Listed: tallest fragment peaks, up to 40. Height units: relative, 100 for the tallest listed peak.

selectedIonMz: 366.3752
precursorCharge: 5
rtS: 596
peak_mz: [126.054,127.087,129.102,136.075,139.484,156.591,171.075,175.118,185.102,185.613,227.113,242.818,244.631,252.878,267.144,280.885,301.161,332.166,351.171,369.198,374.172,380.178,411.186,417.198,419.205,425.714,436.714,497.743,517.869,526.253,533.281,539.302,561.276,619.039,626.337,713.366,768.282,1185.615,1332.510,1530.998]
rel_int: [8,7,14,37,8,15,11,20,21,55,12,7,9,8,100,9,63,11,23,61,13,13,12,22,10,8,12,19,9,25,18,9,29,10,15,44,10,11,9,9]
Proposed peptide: SRGPYESGSGHSSGLGHR, probability 99%
Formula: C74H114N28O27 | Calculated mass: 1826.8408 Da | Precursor error: -0.7 ppm | Matched intensity: 58% | Bonds covered: 12 of 17 | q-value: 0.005 | Protein's organism: Homo sapiens | Residues whose order the peaks leave open: S1-G3, P4-Y5, S9-G10, G14-L15
Assigned peaks:
y1	175.12
y2 2+	156.59
y3	369.20
y3 2+	185.10
y5	539.30
y6	626.34
y7	713.37
y8 2+	425.71
y10 2+	497.74
y10 3+	332.17
y11 2+	526.25
y11 3+	351.17
y12 3+	380.18
b3	301.16
b5	561.28
y8-NH3 2+	417.20
b2-NH3	227.11
a5	533.28
immonium Y	136.08

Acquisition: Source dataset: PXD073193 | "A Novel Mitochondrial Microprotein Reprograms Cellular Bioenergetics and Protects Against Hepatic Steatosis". The specimen is from Homo sapiens. Experimental condition: extract: immunoprecipitate, in-gel tryptic digest. The peptides come from proteins digested with trypsin. The measurements used Orbitrap Exploris 480 as the mass spectrometer and HCD for fragmentation.